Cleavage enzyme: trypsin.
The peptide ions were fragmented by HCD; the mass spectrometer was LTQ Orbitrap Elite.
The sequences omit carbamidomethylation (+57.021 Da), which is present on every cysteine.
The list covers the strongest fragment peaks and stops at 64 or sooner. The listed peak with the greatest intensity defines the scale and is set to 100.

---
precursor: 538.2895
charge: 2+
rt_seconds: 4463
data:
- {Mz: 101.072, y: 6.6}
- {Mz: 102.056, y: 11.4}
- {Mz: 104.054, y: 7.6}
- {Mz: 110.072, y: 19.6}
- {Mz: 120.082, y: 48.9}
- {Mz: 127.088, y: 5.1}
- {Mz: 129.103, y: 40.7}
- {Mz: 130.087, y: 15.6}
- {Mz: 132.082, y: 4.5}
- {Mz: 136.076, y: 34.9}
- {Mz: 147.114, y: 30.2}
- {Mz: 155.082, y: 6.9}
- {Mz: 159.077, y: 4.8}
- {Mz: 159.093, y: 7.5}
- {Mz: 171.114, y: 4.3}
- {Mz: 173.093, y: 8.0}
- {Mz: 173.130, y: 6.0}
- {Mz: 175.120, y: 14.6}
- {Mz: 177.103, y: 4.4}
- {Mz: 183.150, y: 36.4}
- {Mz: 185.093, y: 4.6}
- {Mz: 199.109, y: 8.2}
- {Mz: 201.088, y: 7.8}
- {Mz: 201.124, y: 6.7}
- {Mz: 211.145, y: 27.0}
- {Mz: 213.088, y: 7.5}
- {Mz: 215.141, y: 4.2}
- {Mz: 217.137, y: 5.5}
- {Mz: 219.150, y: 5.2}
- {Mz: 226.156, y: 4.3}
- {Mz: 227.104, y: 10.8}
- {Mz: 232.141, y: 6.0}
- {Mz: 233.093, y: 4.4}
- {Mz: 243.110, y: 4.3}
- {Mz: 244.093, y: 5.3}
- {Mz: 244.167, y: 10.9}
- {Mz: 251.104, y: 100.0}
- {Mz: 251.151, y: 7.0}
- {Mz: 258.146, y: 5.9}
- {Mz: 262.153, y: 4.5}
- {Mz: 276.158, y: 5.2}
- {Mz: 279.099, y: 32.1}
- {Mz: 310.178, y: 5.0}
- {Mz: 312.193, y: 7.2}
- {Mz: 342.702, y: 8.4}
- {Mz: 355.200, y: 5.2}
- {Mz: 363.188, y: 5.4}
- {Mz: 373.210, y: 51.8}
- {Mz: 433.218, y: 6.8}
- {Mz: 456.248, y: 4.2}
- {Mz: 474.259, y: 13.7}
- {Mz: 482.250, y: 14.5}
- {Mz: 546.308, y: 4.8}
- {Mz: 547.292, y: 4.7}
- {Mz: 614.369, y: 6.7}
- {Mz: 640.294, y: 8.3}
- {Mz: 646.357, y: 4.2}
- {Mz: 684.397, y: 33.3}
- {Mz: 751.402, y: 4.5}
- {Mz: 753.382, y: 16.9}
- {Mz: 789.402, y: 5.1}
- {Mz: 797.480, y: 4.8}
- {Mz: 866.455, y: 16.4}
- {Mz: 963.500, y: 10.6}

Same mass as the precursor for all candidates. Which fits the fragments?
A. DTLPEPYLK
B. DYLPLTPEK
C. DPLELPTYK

Answer: B

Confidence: near certain
Fragment annotation:
* 102.06 = imm(E)
* 129.10 = y1-H2O
* 130.09 = y1-NH3
* 136.08 = imm(Y)
* 147.11 = y1
* 171.11 = int TP-CO
* 183.15 = int LP-CO
* 199.11 = int TP
* 211.15 = int LP
* 215.14 = int LT
* 227.10 = int PE
* 251.10 = a2
* 258.15 = y2-H2O
* 276.16 = y2
* 279.10 = b2
* 312.19 = int PLT
* 342.70 = y6(2+)
* 355.20 = y3-H2O
* 373.21 = y3
* 456.25 = y4-H2O
* 474.26 = y4
* 684.40 = y6
* 797.48 = y7